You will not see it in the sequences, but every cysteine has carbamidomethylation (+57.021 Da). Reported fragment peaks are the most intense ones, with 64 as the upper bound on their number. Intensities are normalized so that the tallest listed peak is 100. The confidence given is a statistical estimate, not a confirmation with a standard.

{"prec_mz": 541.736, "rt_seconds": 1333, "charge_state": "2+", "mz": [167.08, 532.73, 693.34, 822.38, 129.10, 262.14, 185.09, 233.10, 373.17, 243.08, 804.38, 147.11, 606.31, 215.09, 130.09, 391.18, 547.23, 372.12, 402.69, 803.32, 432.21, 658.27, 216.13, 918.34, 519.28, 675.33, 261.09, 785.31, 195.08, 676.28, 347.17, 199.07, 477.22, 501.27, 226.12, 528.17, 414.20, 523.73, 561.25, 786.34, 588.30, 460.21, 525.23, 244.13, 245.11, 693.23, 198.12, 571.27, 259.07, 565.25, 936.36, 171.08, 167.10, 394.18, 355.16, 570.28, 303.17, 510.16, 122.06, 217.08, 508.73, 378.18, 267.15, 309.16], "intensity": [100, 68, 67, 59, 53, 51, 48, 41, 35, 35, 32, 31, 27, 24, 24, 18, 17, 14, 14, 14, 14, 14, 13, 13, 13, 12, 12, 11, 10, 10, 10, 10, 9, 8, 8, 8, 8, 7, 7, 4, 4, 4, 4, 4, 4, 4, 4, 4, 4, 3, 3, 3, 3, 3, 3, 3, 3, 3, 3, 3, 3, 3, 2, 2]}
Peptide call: EMESSKEDK - very strong
Modifications: none
Molecular formula: C42H71N11O20S
Bonds covered: 8 of 8
From protein: Nucleotide exchange factor SIL1 (SIL1, Q9H173)
Taxon: Homo sapiens
Neutral mass: 1081.457 Da
Peak labels:
532.73	precursor-H2O++
693.34	y6
822.38	y7
129.10	y1-H2O
262.14	y2
233.10	a2
373.17	y3-H2O
243.08	b2-H2O
804.38	y7-H2O
147.11	y1
606.31	y5
130.09	y1-NH3
391.18	y3
372.12	b3-H2O
402.69	y7-H2O++
803.32	b7-H2O
432.21	ESSK internal
216.13	SK internal
519.28	y4
675.33	y6-H2O
261.09	b2
347.17	y6++
199.07	ES-H2O internal
477.22	y8++
501.27	y4-H2O
588.30	y5-H2O
460.21	SKED internal
244.13	y2-H2O
245.11	y2-NH3
198.12	SK-H2O internal
936.36	b8
303.17	SSK internal
217.08	ES internal

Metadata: The sample derives from Homo sapiens. Fragment ions were generated by HCD.